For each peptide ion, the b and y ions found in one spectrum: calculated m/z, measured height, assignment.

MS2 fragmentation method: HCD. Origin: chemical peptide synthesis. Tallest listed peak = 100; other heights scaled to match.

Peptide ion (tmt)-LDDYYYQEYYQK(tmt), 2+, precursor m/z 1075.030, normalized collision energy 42
343.254 / 16 b1
376.276 / 27 y1
458.281 / 37 b2
504.334 / 15 y2
573.308 / 100 b3
667.398 / 10 y3
736.371 / 26 b4
830.461 / 6 y4
899.435 / 19 b5
959.504 / 2 y5
1062.498 / 6 b6
1087.562 / 1 y6
1190.557 / 5 b7
1319.599 / 3 b8

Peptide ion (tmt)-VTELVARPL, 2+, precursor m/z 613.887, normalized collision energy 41
229.155 / 100 y2
329.239 / 54 b1
385.256 / 8 y3
430.286 / 20 b2
456.293 / 9 y4
499.813 / 66 b7++
548.340 / 8 b8++
555.361 / 12 y5
559.329 / 74 b3
668.445 / 25 y6
672.413 / 92 b4
771.481 / 46 b5
797.488 / 9 y7
842.518 / 21 b6
898.536 / 35 y8
998.620 / 7 b7

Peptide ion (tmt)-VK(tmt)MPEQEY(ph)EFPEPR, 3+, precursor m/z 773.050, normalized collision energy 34
175.119 / 9 y1
272.172 / 100 y2
329.239 / 8 b1
343.752 / 10 b2++
409.272 / 25 b3++
498.267 / 12 y4
522.320 / 21 b5++
586.349 / 11 b6++
645.336 / 11 y5
650.870 / 15 b7++
686.497 / 5 b2
750.806 / 1 y11++
772.385 / 9 b8++
774.378 / 4 y6
817.537 / 6 b3
836.907 / 20 b9++
910.441 / 13 b10++
958.967 / 2 b11++
994.955 / 2 y13++
1017.408 / 2 y7
1023.488 / 10 b12++
1043.632 / 2 b5
1072.015 / 2 b13++
1146.450 / 1 y8
1500.604 / 2 y11

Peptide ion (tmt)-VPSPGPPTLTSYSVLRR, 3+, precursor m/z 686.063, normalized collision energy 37
175.119 / 33 y1
329.239 / 89 b1
397.238 / 4 y6++
426.291 / 2 b2
440.754 / 4 y7++
491.277 / 4 y8++
513.323 / 24 b3
547.819 / 4 y9++
630.405 / 5 y5
646.870 / 4 y11++
667.398 / 56 b5
695.396 / 16 y12++
723.907 / 7 y13++
772.433 / 47 y14++
793.468 / 4 y6
815.949 / 11 y15++
864.476 / 100 y16++
880.500 / 5 y7
941.535 / 5 b16++
962.551 / 4 b8
981.548 / 5 y8
1292.732 / 4 y11

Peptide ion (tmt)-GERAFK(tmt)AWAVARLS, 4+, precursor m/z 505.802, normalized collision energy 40
106.050 / 11 y1
219.134 / 16 y2
273.174 / 3 y5++
286.671 / 29 b3++
287.192 / 11 b1
322.190 / 5 b4++
383.238 / 5 b6+++
406.917 / 11 b7+++
416.234 / 24 b2
446.272 / 32 y4
459.945 / 16 y10+++
468.943 / 18 b8+++
483.624 / 24 y11+++
492.622 / 63 b9+++
525.645 / 53 b10+++
535.658 / 8 y12+++
545.341 / 37 y5
549.324 / 50 b11+++
572.335 / 8 b3
601.358 / 50 b12+++
609.872 / 8 b7++
615.880 / 13 y9++
616.378 / 100 y6
689.414 / 16 y10++
724.932 / 16 y11++
738.430 / 16 b9++
787.964 / 11 b10++
790.441 / 8 b5
802.457 / 34 y7
823.483 / 8 b11++
873.494 / 24 y8